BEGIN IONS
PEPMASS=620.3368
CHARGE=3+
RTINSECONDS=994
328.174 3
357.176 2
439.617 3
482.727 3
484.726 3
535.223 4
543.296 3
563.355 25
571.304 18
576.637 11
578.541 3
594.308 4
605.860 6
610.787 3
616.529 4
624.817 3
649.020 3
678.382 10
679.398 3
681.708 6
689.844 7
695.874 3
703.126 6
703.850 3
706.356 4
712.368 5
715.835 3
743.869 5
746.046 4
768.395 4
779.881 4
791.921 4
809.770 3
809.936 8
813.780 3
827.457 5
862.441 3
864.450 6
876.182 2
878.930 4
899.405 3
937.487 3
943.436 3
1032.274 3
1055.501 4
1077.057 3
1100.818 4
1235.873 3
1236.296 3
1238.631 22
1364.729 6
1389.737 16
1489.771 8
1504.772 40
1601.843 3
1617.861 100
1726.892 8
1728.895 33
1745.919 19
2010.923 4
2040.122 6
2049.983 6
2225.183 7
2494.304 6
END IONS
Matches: {"LQIDNARLAADDFRLK": "fairly confident"}
Precursor mass error: -9.4 ppm
Intensity explained: 50%
Cleavages seen: 7 of 15
Residues whose order the peaks leave open: N5-A9, A10-D11, F13-K16
What each peak is: 357.176 -> QID internal; 563.355 -> y4; 678.382 -> y5; 743.869 -> y13-H2O 2+; 864.450 -> y7; 1389.737 -> y12; 1504.772 -> y13; 1617.861 -> y14; 1728.895 -> y15-NH3; 1745.919 -> y15

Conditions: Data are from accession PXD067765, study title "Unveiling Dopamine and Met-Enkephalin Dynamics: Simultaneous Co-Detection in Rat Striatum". Source organism: Rattus norvegicus. Sample details: material: striatal slice releasate; extract: C18 microbead capture. The peptides were not produced by a protease digestion step. Run on timsTOF Pro 2.